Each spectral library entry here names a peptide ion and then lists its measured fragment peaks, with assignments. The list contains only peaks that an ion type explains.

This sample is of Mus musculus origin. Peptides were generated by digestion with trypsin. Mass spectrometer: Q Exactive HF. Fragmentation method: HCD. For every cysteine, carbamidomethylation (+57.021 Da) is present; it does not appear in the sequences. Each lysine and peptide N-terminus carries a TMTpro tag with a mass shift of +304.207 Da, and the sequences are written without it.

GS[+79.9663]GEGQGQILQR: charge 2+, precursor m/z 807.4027
```text
158.09 / 9% <y1-17>
175.12 / 45% <y1>
286.15 / 15% <y2-17>
303.18 / 12% <y2>
305.21 / 15% <whole tag>
362.24 / 20% <b1>
399.23 / 10% <y3-17>
416.26 / 19% <y3>
431.26 / 40% <b2-98>
488.28 / 14% <b3-98>
529.35 / 13% <y4>
617.32 / 28% <b4-98>
674.34 / 9% <b5-98>
714.43 / 23% <y6>
758.41 / 100% <prec-98^2>
802.40 / 14% <b6-98>
842.49 / 7% <y7>
859.42 / 8% <b7-98>
899.51 / 75% <y8>
987.48 / 24% <b8-98>
1028.55 / 7% <y9>
1085.57 / 37% <y10>
1100.57 / 13% <b9-98>
1154.59 / 13% <y11-98>
```
ID confidence: very high, 99%

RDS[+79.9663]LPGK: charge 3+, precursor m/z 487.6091
```text
231.16 / 10% <b1^2>
288.68 / 28% <b2^2>
303.20 / 6% <y3^2>
305.21 / 8% <whole tag>
323.19 / 100% <b3-98^2>
379.73 / 10% <b4-98^2>
451.32 / 11% <y1>
454.95 / 3% <prec-98^3>
461.32 / 3% <b1>
508.34 / 19% <y2>
559.32 / 4% <b2-17>
576.34 / 6% <b2>
605.40 / 23% <y3>
645.36 / 6% <b3-98>
718.48 / 2% <y4>
758.45 / 2% <b4-98>
```
ID confidence: very high, 99%

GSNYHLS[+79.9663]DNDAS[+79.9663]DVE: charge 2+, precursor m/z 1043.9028
```text
136.08 / 5% <immonium Y>
230.08 / 5% <int DN>
251.15 / 12% <int HL>
362.24 / 10% <b1>
449.27 / 10% <b2>
523.27 / 7% <b7-98^2>
535.32 / 7% <a3>
545.30 / 3% <b3-18>
563.31 / 51% <b3>
580.79 / 14% <b8-98^2>
637.81 / 11% <b9-98^2>
695.32 / 38% <b10-98^2>
697.21 / 4% <y6-18>
698.38 / 49% <a4>
708.36 / 4% <b4-18>
726.38 / 100% <b4>
730.84 / 8% <b11-98^2>
835.44 / 34% <a5>
845.42 / 4% <b5-18>
846.41 / 3% <b5-17>
863.43 / 50% <b5>
948.52 / 5% <a6>
976.52 / 7% <b6>
1045.54 / 4% <b7-98>
1160.57 / 5% <b8-98>
```
ID confidence: very high, 99%

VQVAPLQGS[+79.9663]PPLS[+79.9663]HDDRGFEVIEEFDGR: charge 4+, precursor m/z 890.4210
```text
120.08 / 12% <immonium F>
158.09 / 7% <y1-17>
175.12 / 11% <y1>
183.15 / 19% <int PL-28>
211.14 / 13% <int PL>
215.11 / 6% <y2-17>
232.14 / 71% <y2>
305.21 / 20% <whole tag>
339.20 / 11% <int PLQ>
376.29 / 13% <a1>
404.28 / 50% <b1>
494.24 / 10% <y4>
504.35 / 5% <a2>
532.34 / 100% <b2>
603.42 / 11% <a3>
623.28 / 10% <y5>
631.41 / 69% <b3>
674.45 / 7% <a4>
702.45 / 75% <b4>
727.36 / 9% <y12^2>
752.32 / 7% <y6>
784.87 / 11% <y13^2>
865.41 / 7% <y7>
945.43 / 5% <y16-98^2>
964.48 / 8% <y8>
1050.49 / 10% <y18-98^2>
1099.02 / 12% <y19-98^2>
1166.69 / 4% <b9-98>
1297.60 / 7% <y11>
```
ID confidence: very high, 99%